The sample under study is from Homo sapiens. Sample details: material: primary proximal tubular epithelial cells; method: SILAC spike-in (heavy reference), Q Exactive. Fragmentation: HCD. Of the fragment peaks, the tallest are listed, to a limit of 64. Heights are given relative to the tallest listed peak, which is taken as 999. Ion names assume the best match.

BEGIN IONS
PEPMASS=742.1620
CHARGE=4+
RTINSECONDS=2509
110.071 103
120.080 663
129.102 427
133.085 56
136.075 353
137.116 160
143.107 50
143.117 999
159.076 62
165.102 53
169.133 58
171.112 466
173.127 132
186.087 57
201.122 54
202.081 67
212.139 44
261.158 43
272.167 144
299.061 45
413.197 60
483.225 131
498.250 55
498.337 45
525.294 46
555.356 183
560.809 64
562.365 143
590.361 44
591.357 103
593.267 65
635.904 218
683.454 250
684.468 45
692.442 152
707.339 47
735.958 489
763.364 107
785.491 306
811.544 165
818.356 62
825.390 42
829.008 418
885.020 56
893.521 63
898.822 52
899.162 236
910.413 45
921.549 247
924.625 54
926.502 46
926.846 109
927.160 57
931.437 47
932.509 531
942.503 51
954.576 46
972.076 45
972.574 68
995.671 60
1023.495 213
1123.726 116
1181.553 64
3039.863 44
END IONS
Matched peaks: {"272.167": "y2 +PR", "498.337": "y4 +LI", "555.356": "y5 +G", "683.454": "y6 +K", "811.544": "y7 +K", "924.625": "y8 +L", "995.671": "y9 +A", "1123.726": "y10 +Q", "562.365": "y10++", "635.904": "y11++ +F", "692.442": "y12++ +L", "735.958": "y13++ +S", "785.491": "y14++ +V", "829.008": "y15++ +S", "921.549": "y17++ +GQ", "972.076": "y18++ +T", "932.509": "y25+++", "171.112": "b2 +AV", "763.364": "b7", "1023.495": "b9 +PY", "1181.553": "b11 +TG", "898.822": "b25+++", "143.117": "a2", "159.076": "int TG", "173.127": "int VT-CO", "186.087": "int GQ", "201.122": "int VT", "261.158": "int LF", "120.080": "immonium F", "136.075": "immonium Y", "972.574": "y18++ isotope"}
Ranked matches: {"AVTGYRDPYTGQSVSLFQALKKGLIPR": 0.99}
Mods: none; Chemical formula: C135H217N37O38; Precursor error: +0.1 ppm; Intensity explained: 72%; From protein: Plectin (PLEC, Q15149); Residues: 3238-3264; Taxon: Homo sapiens; Order not fixed by the main ion series: A1-V2, T3-D7, P8-Y9, P26-R27